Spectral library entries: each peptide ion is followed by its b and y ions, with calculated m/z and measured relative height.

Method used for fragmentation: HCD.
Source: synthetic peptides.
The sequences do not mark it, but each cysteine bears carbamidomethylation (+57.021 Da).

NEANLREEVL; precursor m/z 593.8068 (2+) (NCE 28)
[132.102,0.19] y1
[231.170,0.15] y2
[244.093,0.58] b2
[315.130,0.18] b3
[360.213,0.01] y3
[414.204,0.02] b7(2+)
[429.173,0.05] b4
[478.725,0.21] b8(2+)
[489.255,0.01] y4
[528.259,0.05] b9(2+)
[542.257,0.04] b5
[645.357,0.16] y5
[698.358,0.05] b6
[758.441,0.15] y6
[827.401,0.04] b7
[872.484,0.47] y7
[943.521,1.00] y8
[956.443,0.60] b8
[1055.512,0.20] b9
[1072.563,0.04] y9

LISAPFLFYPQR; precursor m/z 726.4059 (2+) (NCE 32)
[175.119,0.12] y1
[227.175,0.32] b2
[314.207,0.19] b3
[385.245,0.03] b4
[400.230,0.26] y3
[482.297,0.04] b5
[534.287,0.17] y8(2+)
[563.294,0.23] y4
[569.806,0.04] y9(2+)
[710.362,0.30] y5
[823.446,0.20] y6
[970.515,0.14] y7
[1067.567,1.00] y8
[1138.604,0.07] y9
[1225.636,0.59] y10

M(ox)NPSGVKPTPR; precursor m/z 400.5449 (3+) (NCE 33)
[175.119,0.07] y1
[235.640,0.20] y4(2+)
[262.086,0.08] b2
[272.172,0.14] y2
[299.687,0.05] y5(2+)
[373.219,0.08] y3
[377.732,0.06] y7(2+)
[421.248,0.22] y8(2+)
[469.775,0.29] y9(2+)
[470.272,1.00] y4
[526.796,0.02] y10(2+)
[598.367,0.13] y5
[697.436,0.03] y6
[754.457,0.10] y7
[841.489,0.10] y8

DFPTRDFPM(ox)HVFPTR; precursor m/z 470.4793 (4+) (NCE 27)
[175.119,0.07] y1
[263.103,0.06] b2
[373.219,0.07] y3
[378.711,0.05] y6(2+)
[500.755,0.03] y8(2+)
[507.254,0.07] y12(3+)
[520.288,0.25] y4
[539.605,1.00] y13(3+)
[574.289,0.08] y9(2+)
[617.304,0.02] b5
[619.356,0.10] y5
[756.415,0.07] y6